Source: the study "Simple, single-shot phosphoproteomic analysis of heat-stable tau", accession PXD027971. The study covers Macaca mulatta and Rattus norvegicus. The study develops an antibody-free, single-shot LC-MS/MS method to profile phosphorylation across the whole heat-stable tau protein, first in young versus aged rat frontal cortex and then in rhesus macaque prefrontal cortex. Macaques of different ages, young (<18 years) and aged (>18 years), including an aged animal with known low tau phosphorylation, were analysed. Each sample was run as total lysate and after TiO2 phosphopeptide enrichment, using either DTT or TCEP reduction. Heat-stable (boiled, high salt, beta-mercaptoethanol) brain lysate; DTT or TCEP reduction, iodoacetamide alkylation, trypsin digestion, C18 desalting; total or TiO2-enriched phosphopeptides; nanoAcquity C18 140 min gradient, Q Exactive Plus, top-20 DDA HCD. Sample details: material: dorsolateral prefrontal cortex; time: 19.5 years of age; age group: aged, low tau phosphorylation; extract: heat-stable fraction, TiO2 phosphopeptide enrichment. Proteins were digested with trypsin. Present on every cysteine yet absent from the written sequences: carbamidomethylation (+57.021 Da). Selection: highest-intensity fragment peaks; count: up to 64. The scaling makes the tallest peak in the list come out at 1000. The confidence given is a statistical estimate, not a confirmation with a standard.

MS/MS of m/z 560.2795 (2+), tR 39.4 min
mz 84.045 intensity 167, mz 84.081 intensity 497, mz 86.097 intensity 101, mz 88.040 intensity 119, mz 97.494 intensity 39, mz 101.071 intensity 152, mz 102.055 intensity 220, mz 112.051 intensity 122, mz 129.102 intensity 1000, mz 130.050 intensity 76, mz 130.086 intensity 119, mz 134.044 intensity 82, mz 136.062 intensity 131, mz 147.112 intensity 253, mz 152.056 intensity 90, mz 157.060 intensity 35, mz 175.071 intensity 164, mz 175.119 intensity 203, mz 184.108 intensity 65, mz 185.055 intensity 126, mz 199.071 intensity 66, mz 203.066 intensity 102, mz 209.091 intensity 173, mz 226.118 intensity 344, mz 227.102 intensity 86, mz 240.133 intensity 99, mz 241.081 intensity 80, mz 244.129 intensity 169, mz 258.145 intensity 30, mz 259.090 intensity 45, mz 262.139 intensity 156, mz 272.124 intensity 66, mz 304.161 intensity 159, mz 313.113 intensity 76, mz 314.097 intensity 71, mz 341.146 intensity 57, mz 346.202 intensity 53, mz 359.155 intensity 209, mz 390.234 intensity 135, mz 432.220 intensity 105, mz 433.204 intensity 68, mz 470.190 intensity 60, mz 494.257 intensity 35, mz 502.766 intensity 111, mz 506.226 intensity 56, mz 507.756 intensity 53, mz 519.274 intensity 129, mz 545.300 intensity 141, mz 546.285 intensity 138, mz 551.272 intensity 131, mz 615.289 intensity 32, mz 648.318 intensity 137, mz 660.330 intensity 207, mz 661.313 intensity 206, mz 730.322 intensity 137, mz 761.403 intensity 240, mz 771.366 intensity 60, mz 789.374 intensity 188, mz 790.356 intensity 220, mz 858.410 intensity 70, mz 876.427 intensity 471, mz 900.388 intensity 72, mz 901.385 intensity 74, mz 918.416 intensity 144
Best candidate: DKDLEEKDK (99%)
Modifications: none | Molecular formula: C46H78N12O20 | Calculated mass: 1118.5455 Da | Bonds covered: 8 of 8 | Precursor neutral mass: 1118.544 Da
Peak assignments:
84.045	Imm-E-H2O
84.081	Imm-K-NH3
86.097	Imm-L/I
88.040	a1
102.055	Imm-E
129.102	y1-H2O
130.086	y1-NH3
147.112	y1
226.118	b2-H2O
227.102	b2-NH3
244.129	b2
262.139	y2
341.146	b3-H2O
359.155	b3
390.234	y3
494.257	y8-NH3²⁺
502.766	y8²⁺
519.274	y4
551.272	prec-H2O²⁺
648.318	y5
730.322	b6
761.403	y6
858.410	b7
876.427	y7